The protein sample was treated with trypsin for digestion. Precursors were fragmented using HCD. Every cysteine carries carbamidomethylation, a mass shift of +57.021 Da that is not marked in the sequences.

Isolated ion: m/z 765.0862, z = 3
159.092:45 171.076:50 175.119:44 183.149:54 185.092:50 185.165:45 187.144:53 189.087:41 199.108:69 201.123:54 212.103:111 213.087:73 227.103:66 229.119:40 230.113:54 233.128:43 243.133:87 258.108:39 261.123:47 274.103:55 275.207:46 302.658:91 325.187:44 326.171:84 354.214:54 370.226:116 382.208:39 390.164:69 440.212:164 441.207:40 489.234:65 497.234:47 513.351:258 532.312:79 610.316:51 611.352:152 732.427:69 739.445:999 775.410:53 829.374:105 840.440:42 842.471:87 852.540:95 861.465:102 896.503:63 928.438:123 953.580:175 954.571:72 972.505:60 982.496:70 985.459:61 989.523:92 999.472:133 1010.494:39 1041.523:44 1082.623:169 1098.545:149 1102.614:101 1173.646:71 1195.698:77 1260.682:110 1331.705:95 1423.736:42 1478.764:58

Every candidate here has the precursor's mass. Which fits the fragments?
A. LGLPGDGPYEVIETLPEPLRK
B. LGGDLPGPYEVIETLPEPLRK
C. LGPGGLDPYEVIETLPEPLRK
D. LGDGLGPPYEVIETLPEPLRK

C, that is, LGPGGLDPYEVIETLPEPLRK.

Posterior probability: 99%
Labelled peaks:
int(DP-CO): 185.092
int(PE-CO): 199.108
int(LD-CO): 201.123
int(GPG): 212.103
int(DP): 213.087
int(PE): 227.103
int(LD): 229.119
int(PY-CO): 233.128
int(IE): 243.133
int(PY): 261.123
b4: 325.187
int(LDP): 326.171
a5: 354.214
y6++: 370.226
b5: 382.208
int(PYE): 390.164
int(PGGLD): 440.212
int(LDPY): 489.234
y4: 513.351
b7: 610.316
y6: 739.445
y14++: 842.471
y7: 852.540
y8: 953.580
b10: 999.472
y9: 1082.623
b11: 1098.545
y10: 1195.698